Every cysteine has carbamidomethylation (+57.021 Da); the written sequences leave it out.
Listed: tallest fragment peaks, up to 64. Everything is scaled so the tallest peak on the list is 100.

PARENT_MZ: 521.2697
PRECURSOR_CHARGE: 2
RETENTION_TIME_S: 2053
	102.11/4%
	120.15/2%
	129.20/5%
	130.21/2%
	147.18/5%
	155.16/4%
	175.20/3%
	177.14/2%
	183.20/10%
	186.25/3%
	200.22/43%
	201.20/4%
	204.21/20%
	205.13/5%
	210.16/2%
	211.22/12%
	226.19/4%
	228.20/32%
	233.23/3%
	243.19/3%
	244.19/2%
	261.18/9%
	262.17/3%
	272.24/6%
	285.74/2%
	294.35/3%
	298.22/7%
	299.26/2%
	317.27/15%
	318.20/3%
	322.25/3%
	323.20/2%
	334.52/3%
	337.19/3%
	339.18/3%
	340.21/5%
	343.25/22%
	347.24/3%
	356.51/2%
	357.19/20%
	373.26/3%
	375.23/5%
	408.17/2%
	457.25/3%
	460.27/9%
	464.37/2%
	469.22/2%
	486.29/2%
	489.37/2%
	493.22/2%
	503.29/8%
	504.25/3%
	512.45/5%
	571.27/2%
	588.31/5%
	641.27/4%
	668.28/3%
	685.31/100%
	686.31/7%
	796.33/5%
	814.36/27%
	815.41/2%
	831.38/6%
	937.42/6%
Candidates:
1. NLEPQSTPR: very strong, 99%
Formula: C43H72N14O16
Intensity explained: 61%
Bonds covered: 7 of 8
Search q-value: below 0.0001
Protein: Uncharacterized protein (SPN3US_0030, G5DEC3)
Residues: 460-468
Protein's organism: Salmonella phage
Stretches of unproven order: N1-L2
Annotated peaks: y6 (685.31) | a2 (200.22) | b2 (228.20) | y7 (814.36) | y6^2 (343.25) | b3 (357.19) | b2-NH3 (211.22) | y4 (460.27) | y6 13C (686.31) | y2 (272.24) | b3-NH3 (340.21) | y7-H2O (796.33) | y5 (588.31) | y3 (373.26) | y1 (175.20) | b3-H2O (339.18) | y7 13C (815.41) | y5-NH3 (571.27) | b2-H2O (210.16)

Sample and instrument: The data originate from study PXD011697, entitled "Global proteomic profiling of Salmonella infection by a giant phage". The sample was taken from Salmonella phage SPN3US. Cells pelleted, boiled in SDS buffer, separated on 12% SDS-PAGE, each lane cut into six slices, reduced (TCEP), alkylated (iodoacetamide), trypsin digested in gel; HPLC-ESI-MS/MS on Orbitrap Fusion Lumos. Experimental condition: material: cells; medium: M9CA medium with glucose. Digestion enzyme: trypsin. Instrument = Orbitrap Fusion Lumos. Expect fragment mass errors of up to 0.5 m/z.